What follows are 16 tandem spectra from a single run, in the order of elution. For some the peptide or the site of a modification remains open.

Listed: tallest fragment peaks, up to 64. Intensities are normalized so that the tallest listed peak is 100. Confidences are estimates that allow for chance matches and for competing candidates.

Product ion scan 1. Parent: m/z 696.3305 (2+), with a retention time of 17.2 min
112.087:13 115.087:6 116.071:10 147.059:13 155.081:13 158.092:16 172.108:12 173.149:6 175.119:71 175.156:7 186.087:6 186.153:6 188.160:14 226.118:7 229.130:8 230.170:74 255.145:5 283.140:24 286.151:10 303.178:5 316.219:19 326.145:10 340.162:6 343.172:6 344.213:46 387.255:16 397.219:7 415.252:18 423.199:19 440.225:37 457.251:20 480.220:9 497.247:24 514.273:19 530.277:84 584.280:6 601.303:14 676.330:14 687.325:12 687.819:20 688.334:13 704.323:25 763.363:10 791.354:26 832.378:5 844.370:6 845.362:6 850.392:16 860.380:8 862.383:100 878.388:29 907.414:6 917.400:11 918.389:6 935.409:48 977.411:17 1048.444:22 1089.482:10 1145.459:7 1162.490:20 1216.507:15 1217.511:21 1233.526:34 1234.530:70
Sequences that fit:
  [+229.1629]-NADC[+71.0371]SSGPGQR (90%)
Fragment matches: 175.12 -> y1, 303.18 -> y2, 457.25 -> y4, 514.27 -> y5, 601.30 -> y6, 688.33 -> y7, 862.38 -> y8, 977.41 -> y9, 1048.44 -> y10, 344.21 -> b1, 415.25 -> b2, 530.28 -> b3, 704.32 -> b4, 791.35 -> b5, 878.39 -> b6, 935.41 -> b7, 1089.48 -> b9, 158.09 -> y1-NH3, 286.15 -> y2-NH3, 343.17 -> y3-NH3, 440.23 -> y4-NH3, 497.25 -> y5-NH3, 584.28 -> y6-NH3, 844.37 -> y8-H2O, 845.36 -> y8-NH3, 860.38 -> b6-H2O, 917.40 -> b7-H2O, 918.39 -> b7-NH3, 316.22 -> a1, 387.26 -> a2, 676.33 -> a4, 763.36 -> a5, 850.39 -> a6, 907.41 -> a7, 687.33 -> parent-H2O++, 687.82 -> parent-NH3++, 155.08 -> internal GP, 186.09 -> internal GQ, 283.14 -> internal PGQ, 340.16 -> internal GPGQ, 112.09 -> R-NH3 immonium, 230.17 -> tag ion

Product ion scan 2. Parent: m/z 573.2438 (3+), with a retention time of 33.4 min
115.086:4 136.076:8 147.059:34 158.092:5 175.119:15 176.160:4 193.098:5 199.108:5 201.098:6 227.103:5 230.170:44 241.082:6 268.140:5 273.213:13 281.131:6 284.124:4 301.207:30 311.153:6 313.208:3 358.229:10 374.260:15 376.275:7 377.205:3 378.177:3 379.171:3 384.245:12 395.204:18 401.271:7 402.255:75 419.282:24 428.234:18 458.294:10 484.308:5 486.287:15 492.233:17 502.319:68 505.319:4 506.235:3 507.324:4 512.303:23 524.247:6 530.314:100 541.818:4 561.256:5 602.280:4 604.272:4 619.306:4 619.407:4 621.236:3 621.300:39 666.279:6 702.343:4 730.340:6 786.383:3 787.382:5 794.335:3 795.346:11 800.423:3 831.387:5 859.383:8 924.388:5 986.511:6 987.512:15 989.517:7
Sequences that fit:
  [+229.1629]-M[+15.9949]DC[+71.0371]QEC[+71.0371]PEGYR (90%)
Fragment matches: 175.12 -> y1, 395.20 -> y3, 524.25 -> y4, 621.30 -> y5, 311.15 -> y5++, 795.35 -> y6, 924.39 -> y7, 377.21 -> b1, 492.23 -> b2, 666.28 -> b3, 794.34 -> b4, 158.09 -> y1-NH3, 378.18 -> y3-NH3, 506.24 -> y4-H2O, 604.27 -> y5-NH3, 428.23 -> b2-CH4SO, 602.28 -> b3-CH4SO, 730.34 -> b4-CH4SO, 859.38 -> b5-CH4SO, 136.08 -> Y immonium, 230.17 -> tag ion

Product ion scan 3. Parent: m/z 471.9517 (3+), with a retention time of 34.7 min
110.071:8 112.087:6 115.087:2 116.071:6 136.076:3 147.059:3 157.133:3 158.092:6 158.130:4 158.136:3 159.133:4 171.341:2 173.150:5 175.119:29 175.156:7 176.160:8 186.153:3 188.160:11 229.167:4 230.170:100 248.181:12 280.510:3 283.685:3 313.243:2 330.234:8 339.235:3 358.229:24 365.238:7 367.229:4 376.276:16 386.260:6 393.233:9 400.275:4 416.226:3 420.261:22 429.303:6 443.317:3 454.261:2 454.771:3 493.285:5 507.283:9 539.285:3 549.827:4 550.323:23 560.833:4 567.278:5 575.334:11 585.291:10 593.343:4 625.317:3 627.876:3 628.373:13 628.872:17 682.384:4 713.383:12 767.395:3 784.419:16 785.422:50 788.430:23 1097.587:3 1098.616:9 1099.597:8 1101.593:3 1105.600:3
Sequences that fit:
  [+229.1629]-HK[+229.1629]DC[+71.0371]LLR (90%)
Fragment matches: 175.12 -> y1, 575.33 -> y4, 367.23 -> b1, 420.26 -> b3++, 507.28 -> b4++, 158.09 -> y1-NH3, 339.24 -> a1, 110.07 -> H immonium, 112.09 -> R-NH3 immonium, 230.17 -> tag ion

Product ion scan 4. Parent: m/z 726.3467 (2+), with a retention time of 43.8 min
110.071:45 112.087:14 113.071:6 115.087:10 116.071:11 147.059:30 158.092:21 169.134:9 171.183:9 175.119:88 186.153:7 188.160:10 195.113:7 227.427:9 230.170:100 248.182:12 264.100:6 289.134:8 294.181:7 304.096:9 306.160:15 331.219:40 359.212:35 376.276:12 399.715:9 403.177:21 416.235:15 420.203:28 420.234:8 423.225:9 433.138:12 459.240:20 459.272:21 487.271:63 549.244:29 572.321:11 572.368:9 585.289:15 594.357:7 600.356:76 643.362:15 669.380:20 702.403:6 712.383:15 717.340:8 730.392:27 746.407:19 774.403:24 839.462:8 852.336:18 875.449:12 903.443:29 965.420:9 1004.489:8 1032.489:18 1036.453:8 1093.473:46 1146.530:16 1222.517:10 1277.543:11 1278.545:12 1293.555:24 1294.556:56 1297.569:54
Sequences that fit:
  [+229.1629]-EGALC[+71.0371]EENMR (90%)
Fragment matches: 175.12 -> y1, 306.16 -> y2, 420.20 -> y3, 549.24 -> y4, 852.34 -> y6, 965.42 -> y7, 1036.45 -> y8, 1093.47 -> y9, 359.21 -> b1, 416.24 -> b2, 487.27 -> b3, 600.36 -> b4, 774.40 -> b5, 903.44 -> b6, 1032.49 -> b7, 1146.53 -> b8, 158.09 -> y1-NH3, 289.13 -> y2-NH3, 403.18 -> y3-NH3, 331.22 -> a1, 459.27 -> a3, 746.41 -> a5, 875.45 -> a6, 1004.49 -> a7, 717.34 -> parent-H2O++, 304.10 -> internal C[+71.0371]E, 433.14 -> internal C[+71.0371]EE, 112.09 -> R-NH3 immonium, 230.17 -> tag ion

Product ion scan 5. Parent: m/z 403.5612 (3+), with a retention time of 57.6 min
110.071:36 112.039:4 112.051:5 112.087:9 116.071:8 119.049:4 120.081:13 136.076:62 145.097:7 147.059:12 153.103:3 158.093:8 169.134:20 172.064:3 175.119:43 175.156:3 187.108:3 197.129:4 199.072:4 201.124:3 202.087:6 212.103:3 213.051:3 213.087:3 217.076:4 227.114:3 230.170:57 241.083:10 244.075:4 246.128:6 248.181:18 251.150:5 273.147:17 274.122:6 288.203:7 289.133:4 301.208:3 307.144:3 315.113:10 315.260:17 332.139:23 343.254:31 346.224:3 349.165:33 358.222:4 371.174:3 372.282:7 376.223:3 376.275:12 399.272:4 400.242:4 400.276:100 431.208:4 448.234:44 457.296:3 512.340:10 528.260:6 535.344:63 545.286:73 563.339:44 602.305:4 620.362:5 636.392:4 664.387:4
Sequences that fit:
  [+229.1629]-LGYTPVC[+71.0371]R (90%)
Fragment matches: 175.12 -> y1, 349.17 -> y2, 448.23 -> y3, 545.29 -> y4, 273.15 -> y4++, 343.25 -> b1, 400.28 -> b2, 563.34 -> b3, 664.39 -> b4, 158.09 -> y1-NH3, 332.14 -> y2-NH3, 431.21 -> y3-NH3, 528.26 -> y4-NH3, 315.26 -> a1, 372.28 -> a2, 535.34 -> a3, 636.39 -> a4, 169.13 -> internal PV-CO, 197.13 -> internal PV, 246.13 -> internal VC[+71.0371]-CO, 274.12 -> internal VC[+71.0371], 371.17 -> internal PVC[+71.0371], 112.09 -> R-NH3 immonium, 136.08 -> Y immonium, 230.17 -> tag ion

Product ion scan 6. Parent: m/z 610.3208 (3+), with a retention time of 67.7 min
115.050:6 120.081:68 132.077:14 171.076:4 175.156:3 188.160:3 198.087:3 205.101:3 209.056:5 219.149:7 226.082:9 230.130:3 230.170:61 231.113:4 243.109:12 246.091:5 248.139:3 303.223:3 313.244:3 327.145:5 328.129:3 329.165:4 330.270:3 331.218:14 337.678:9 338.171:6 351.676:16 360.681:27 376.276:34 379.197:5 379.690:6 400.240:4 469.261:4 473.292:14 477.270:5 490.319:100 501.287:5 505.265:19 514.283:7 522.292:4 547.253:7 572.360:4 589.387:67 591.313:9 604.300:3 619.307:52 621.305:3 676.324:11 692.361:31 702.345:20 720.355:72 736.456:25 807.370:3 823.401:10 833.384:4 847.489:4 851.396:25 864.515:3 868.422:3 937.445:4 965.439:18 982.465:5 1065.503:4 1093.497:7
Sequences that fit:
  [+229.1629]-TC[+71.0371]NTMNQFVNK[+229.1629] (90%)
Fragment matches: 376.28 -> y1, 490.32 -> y2, 589.39 -> y3, 736.46 -> y4, 864.52 -> y5, 331.22 -> b1, 505.27 -> b2, 619.31 -> b3, 720.36 -> b4, 851.40 -> b5, 965.44 -> b6, 1093.50 -> b7, 473.29 -> y2-NH3, 572.36 -> y3-NH3, 847.49 -> y5-NH3, 702.35 -> b4-H2O, 833.38 -> b5-H2O, 303.22 -> a1, 477.27 -> a2, 591.31 -> a3, 692.36 -> a4, 823.40 -> a5, 937.45 -> a6, 1065.50 -> a7, 243.11 -> internal NQ, 246.09 -> internal MN, 120.08 -> F immonium, 230.17 -> tag ion

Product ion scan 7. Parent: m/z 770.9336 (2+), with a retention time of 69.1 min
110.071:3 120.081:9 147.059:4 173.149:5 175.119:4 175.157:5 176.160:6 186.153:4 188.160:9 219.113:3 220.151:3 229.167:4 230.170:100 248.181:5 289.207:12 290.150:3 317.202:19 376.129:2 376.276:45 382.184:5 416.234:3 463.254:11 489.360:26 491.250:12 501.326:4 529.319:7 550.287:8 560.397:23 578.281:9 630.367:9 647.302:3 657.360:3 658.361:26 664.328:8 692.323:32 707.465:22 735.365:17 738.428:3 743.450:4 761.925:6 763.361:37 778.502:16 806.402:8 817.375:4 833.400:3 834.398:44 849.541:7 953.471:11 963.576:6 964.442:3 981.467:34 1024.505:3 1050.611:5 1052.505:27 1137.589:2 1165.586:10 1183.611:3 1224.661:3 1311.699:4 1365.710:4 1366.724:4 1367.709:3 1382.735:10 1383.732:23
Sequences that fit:
  [+229.1629]-SC[+71.0371]SNAAFALK[+229.1629] (90%)
Fragment matches: 376.28 -> y1, 489.36 -> y2, 560.40 -> y3, 707.47 -> y4, 778.50 -> y5, 849.54 -> y6, 963.58 -> y7, 1050.61 -> y8, 1224.66 -> y9, 317.20 -> b1, 491.25 -> b2, 578.28 -> b3, 692.32 -> b4, 763.36 -> b5, 834.40 -> b6, 981.47 -> b7, 1052.51 -> b8, 1165.59 -> b9, 817.38 -> b6-NH3, 964.44 -> b7-NH3, 289.21 -> a1, 463.25 -> a2, 550.29 -> a3, 664.33 -> a4, 735.37 -> a5, 806.40 -> a6, 953.47 -> a7, 1024.51 -> a8, 1137.59 -> a9, 761.93 -> parent-H2O++, 219.11 -> internal AF, 290.15 -> internal AAF, 376.13 -> internal C[+71.0371]SN, 120.08 -> F immonium, 230.17 -> tag ion

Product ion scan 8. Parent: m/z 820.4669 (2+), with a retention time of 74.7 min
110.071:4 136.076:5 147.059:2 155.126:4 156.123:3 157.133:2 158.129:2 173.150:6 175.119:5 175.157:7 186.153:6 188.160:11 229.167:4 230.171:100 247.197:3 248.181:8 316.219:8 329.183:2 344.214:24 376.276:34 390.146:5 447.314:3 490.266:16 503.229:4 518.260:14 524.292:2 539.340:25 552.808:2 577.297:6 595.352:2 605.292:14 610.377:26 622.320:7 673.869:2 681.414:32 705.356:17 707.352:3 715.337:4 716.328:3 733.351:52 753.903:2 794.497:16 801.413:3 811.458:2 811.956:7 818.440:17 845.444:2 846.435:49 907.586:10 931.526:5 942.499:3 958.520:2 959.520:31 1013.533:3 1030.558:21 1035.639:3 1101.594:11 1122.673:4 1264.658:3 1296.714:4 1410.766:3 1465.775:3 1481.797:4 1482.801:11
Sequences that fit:
  [+229.1629]-NC[+71.0371]SQLIAAYK[+229.1629] (90%)
Fragment matches: 376.28 -> y1, 539.34 -> y2, 610.38 -> y3, 681.41 -> y4, 794.50 -> y5, 907.59 -> y6, 1035.64 -> y7, 1122.67 -> y8, 1296.71 -> y9, 344.21 -> b1, 518.26 -> b2, 605.29 -> b3, 733.35 -> b4, 846.44 -> b5, 959.52 -> b6, 1030.56 -> b7, 1101.59 -> b8, 1264.66 -> b9, 715.34 -> b4-H2O, 716.33 -> b4-NH3, 942.50 -> b6-NH3, 1013.53 -> b7-NH3, 316.22 -> a1, 490.27 -> a2, 577.30 -> a3, 705.36 -> a4, 818.44 -> a5, 931.53 -> a6, 811.46 -> parent-H2O++, 811.96 -> parent-NH3++, 329.18 -> internal SQL, 390.15 -> internal C[+71.0371]SQ, 503.23 -> internal C[+71.0371]SQL, 136.08 -> Y immonium, 230.17 -> tag ion

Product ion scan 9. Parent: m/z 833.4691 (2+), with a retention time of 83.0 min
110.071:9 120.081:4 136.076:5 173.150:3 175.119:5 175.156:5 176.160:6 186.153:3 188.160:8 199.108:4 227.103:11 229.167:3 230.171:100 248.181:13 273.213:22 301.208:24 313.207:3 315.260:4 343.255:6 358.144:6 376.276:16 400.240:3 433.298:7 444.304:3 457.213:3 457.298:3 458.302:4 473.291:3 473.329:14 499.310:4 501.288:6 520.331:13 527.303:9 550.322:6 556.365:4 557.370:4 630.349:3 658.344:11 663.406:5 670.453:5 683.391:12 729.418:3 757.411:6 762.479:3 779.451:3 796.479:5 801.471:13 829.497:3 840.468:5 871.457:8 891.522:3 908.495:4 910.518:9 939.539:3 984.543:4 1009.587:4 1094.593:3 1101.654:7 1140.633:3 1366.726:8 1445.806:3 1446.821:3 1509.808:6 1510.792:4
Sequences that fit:
  [+229.1629]-M[+15.9949]STPIEVLC[+71.0371]K[+229.1629] (90%)
Fragment matches: 376.28 -> y1, 550.32 -> y2, 663.41 -> y3, 762.48 -> y4, 891.52 -> y5, 1101.65 -> y7, 400.24 -> b2-CH4SO, 501.29 -> b3-CH4SO, 757.41 -> b5-H2O, 840.47 -> b6-CH4SO, 939.54 -> b7-CH4SO, 801.47 -> parent-CH4SO++, 230.17 -> tag ion

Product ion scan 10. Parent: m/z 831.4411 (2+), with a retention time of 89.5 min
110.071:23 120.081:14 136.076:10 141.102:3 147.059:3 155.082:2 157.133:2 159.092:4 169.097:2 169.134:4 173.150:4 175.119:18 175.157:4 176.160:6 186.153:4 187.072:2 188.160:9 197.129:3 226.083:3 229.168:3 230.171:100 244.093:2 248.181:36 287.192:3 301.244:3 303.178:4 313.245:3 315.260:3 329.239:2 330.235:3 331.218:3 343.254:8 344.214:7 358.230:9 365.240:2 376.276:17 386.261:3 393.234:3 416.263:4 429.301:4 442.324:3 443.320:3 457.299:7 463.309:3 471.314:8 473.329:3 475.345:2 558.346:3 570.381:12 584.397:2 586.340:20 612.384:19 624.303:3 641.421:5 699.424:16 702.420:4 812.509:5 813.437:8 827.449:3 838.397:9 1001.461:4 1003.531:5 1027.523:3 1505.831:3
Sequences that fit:
  [+229.1629]-YGC[+71.0371]VDYWVK[+229.1629] (90%)
Fragment matches: 376.28 -> y1, 475.35 -> y2, 393.23 -> b1, 624.30 -> b3, 838.40 -> b5, 1001.46 -> b6, 365.24 -> a1, 136.08 -> Y immonium, 159.09 -> W immonium, 230.17 -> tag ion

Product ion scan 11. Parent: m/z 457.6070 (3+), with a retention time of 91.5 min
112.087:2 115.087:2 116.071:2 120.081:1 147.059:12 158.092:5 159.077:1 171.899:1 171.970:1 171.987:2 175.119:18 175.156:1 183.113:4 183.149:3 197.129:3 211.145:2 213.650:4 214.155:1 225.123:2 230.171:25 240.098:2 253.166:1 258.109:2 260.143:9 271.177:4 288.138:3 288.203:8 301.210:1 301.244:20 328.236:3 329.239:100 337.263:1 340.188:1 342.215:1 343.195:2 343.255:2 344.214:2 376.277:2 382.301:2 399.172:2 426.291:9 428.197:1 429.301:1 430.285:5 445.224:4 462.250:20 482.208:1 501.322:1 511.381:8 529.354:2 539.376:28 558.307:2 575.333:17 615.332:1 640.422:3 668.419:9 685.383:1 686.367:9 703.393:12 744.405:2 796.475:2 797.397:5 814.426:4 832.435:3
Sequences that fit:
  [+229.1629]-VPLEQLC[+71.0371]LR (90%)
Fragment matches: 175.12 -> y1, 288.20 -> y2, 462.25 -> y3, 575.33 -> y4, 703.39 -> y5, 832.44 -> y6, 329.24 -> b1, 426.29 -> b2, 539.38 -> b3, 668.42 -> b4, 796.48 -> b5, 158.09 -> y1-NH3, 271.18 -> y2-NH3, 445.22 -> y3-NH3, 558.31 -> y4-NH3, 686.37 -> y5-NH3, 814.43 -> y6-H2O, 301.24 -> a1, 511.38 -> a3, 640.42 -> a4, 183.15 -> internal PL-CO, 211.15 -> internal PL, 240.10 -> internal EQ-H2O, 258.11 -> internal EQ, 260.14 -> internal LC[+71.0371]-CO, 288.14 -> internal LC[+71.0371], 340.19 -> internal PLE, 112.09 -> R-NH3 immonium, 230.17 -> tag ion

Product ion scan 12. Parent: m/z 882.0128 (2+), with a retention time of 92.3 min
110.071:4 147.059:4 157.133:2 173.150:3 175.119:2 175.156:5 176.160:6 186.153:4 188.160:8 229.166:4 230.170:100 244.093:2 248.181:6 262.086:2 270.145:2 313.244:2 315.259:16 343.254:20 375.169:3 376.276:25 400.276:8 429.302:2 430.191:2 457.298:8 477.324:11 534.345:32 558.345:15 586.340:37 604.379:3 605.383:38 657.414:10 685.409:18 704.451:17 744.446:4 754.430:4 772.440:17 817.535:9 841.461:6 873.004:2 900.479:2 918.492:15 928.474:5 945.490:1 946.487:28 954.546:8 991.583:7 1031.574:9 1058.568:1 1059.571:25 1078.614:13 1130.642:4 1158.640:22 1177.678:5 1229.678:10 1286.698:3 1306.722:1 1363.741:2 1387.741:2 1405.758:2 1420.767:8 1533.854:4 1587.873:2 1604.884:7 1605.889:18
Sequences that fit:
  [+229.1629]-LGGEVSC[+71.0371]LVAGTK[+229.1629] (90%)
Fragment matches: 376.28 -> y1, 477.32 -> y2, 534.35 -> y3, 605.38 -> y4, 704.45 -> y5, 817.54 -> y6, 991.58 -> y7, 1078.61 -> y8, 1177.68 -> y9, 1306.72 -> y10, 1363.74 -> y11, 1420.77 -> y12, 343.25 -> b1, 400.28 -> b2, 457.30 -> b3, 586.34 -> b4, 685.41 -> b5, 772.44 -> b6, 946.49 -> b7, 1059.57 -> b8, 1158.64 -> b9, 1229.68 -> b10, 1286.70 -> b11, 1387.74 -> b12, 754.43 -> b6-H2O, 928.47 -> b7-H2O, 315.26 -> a1, 429.30 -> a3, 558.35 -> a4, 657.41 -> a5, 744.45 -> a6, 918.49 -> a7, 1031.57 -> a8, 1130.64 -> a9, 873.00 -> parent-H2O++, 244.09 -> internal GGE, 262.09 -> internal SC[+71.0371], 375.17 -> internal SC[+71.0371]L, 230.17 -> tag ion

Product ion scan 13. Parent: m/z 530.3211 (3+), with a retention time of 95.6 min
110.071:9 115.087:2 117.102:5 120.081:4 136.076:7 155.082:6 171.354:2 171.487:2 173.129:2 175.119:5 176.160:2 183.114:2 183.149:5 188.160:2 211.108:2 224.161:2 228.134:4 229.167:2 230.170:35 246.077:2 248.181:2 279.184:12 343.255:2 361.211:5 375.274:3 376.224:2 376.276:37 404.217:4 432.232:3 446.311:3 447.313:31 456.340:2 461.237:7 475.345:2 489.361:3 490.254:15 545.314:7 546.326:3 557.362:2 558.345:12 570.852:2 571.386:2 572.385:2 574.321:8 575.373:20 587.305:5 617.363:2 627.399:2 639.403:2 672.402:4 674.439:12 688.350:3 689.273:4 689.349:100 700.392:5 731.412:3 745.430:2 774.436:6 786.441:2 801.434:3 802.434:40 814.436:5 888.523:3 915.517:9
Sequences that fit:
  [+229.1629]-C[+71.0371]GLDLIVQAK[+229.1629] (90%)
Fragment matches: 376.28 -> y1, 447.31 -> y2, 224.16 -> y2++, 575.37 -> y3, 674.44 -> y4, 404.22 -> b1, 461.24 -> b2, 574.32 -> b3, 689.35 -> b4, 802.43 -> b5, 915.52 -> b6, 557.36 -> y3-H2O, 558.35 -> y3-NH3, 376.22 -> a1, 546.33 -> a3, 774.44 -> a5, 228.13 -> internal VQ, 230.17 -> tag ion

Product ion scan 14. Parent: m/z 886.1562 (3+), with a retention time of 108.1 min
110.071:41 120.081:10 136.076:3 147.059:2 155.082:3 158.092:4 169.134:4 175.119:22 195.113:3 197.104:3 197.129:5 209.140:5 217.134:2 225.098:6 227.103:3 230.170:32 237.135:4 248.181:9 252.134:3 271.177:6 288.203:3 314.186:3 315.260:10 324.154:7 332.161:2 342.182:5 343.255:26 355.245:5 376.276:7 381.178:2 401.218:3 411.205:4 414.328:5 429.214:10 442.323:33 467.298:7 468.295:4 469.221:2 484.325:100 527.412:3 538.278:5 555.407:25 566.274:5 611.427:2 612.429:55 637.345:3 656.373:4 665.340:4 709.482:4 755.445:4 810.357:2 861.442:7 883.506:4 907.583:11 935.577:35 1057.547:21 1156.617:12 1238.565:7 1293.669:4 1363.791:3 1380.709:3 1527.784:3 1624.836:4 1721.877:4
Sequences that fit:
  [+229.1629]-LVLGPPEPPFSHVC[+71.0371]QVGDPVLR (90%)
Fragment matches: 175.12 -> y1, 288.20 -> y2, 484.33 -> y4, 656.37 -> y6, 755.45 -> y7, 883.51 -> y8, 1057.55 -> y9, 1156.62 -> y10, 1293.67 -> y11, 1380.71 -> y12, 1527.78 -> y13, 1624.84 -> y14, 1721.88 -> y15, 861.44 -> y15++, 343.26 -> b1, 442.32 -> b2, 555.41 -> b3, 612.43 -> b4, 709.48 -> b5, 935.58 -> b7, 1363.79 -> b11, 158.09 -> y1-NH3, 271.18 -> y2-NH3, 467.30 -> y4-NH3, 315.26 -> a1, 414.33 -> a2, 527.41 -> a3, 907.58 -> a7, 155.08 -> internal GP, 169.13 -> internal PV-CO, 195.11 -> internal PP, 197.10 -> internal SH-CO, 197.13 -> internal PV, 209.14 -> internal HV-CO, 225.10 -> internal SH, 227.10 -> internal PE, 237.14 -> internal HV, 252.13 -> internal GPP, 324.15 -> internal PPE, 332.16 -> internal PFS, 342.18 -> internal PPF, 381.18 -> internal GPPE, 429.21 -> internal PPFS, 469.22 -> internal PFSH, 566.27 -> internal PPFSH, 665.34 -> internal PPFSHV, 110.07 -> H immonium, 120.08 -> F immonium, 230.17 -> tag ion

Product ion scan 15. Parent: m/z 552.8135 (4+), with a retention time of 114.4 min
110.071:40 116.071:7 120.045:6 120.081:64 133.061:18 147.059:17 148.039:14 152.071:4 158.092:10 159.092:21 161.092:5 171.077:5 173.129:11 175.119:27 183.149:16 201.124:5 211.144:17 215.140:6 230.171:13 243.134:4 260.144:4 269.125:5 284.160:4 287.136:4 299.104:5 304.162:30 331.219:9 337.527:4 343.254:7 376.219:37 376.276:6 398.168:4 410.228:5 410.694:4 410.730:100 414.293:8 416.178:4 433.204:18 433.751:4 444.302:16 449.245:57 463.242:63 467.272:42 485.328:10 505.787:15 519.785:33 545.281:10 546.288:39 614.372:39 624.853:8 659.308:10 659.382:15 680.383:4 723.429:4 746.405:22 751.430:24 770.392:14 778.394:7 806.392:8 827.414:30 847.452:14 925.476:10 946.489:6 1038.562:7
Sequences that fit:
  [+229.1629]-IAAEHC[+71.0371]IPLLTSLLEER (90%)
Fragment matches: 175.12 -> y1, 304.16 -> y2, 433.20 -> y3, 546.29 -> y4, 746.41 -> y6, 847.45 -> y7, 343.25 -> b1, 414.29 -> b2, 485.33 -> b3, 614.37 -> b4, 751.43 -> b5, 376.22 -> b5++, 925.48 -> b6, 463.24 -> b6++, 1038.56 -> b7, 519.79 -> b7++, 624.85 -> b9++, 158.09 -> y1-NH3, 287.14 -> y2-NH3, 416.18 -> y3-NH3, 173.13 -> internal SL-CO, 183.15 -> internal IP-CO, 201.12 -> internal SL, 211.14 -> internal IP, 215.14 -> internal LT, 243.13 -> internal LE, 110.07 -> H immonium, 230.17 -> tag ion

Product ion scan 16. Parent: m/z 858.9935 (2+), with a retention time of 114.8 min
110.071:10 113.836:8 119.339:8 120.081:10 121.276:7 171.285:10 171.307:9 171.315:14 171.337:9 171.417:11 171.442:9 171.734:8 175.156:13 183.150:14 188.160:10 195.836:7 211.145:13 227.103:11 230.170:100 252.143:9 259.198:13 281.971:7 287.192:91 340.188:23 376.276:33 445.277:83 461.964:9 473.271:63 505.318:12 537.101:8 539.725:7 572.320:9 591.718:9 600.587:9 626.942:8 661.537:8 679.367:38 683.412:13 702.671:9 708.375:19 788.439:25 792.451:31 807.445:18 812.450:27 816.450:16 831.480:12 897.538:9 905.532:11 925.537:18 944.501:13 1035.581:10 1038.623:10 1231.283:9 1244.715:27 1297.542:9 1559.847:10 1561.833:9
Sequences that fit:
  [+229.1629]-GWPLELIC[+71.0371]EK[+229.1629] (50%)
  [+229.1629]-GWPLELLC[+71.0371]EK[+229.1629] (35%)
Fragment matches (top candidate): 376.28 -> y1, 505.32 -> y2, 679.37 -> y3, 792.45 -> y4, 905.53 -> y5, 1244.72 -> y8, 287.19 -> b1, 473.27 -> b2, 683.41 -> b4, 812.45 -> b5, 925.54 -> b6, 1038.62 -> b7, 259.20 -> a1, 445.28 -> a2, 897.54 -> a6, 183.15 -> internal PL-CO, 211.15 -> internal PL, 340.19 -> internal PLE, 230.17 -> tag ion

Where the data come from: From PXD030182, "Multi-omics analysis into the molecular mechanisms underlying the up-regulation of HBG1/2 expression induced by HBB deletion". Sample from Homo sapiens. The study asks how homozygous knockout of HBB in the human erythroid progenitor cell line HUDEP2 leads to up-regulation of HBG1/2 (fetal globin). Wild-type and HBB-knockout cells (three biological replicates each) were compared by ATAC-seq, RNA-seq, TMT-labelled proteomics and TiO2-enriched phosphoproteomics. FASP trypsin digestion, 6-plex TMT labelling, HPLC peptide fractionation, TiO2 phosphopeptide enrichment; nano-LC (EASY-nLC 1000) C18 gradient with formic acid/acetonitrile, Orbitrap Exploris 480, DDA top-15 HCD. Sample details: strain: HUDEP2; material: cells; mixed conditions: wild type and HBB knockout. Peptides were produced with trypsin as the protease. Acquired with HCD fragmentation.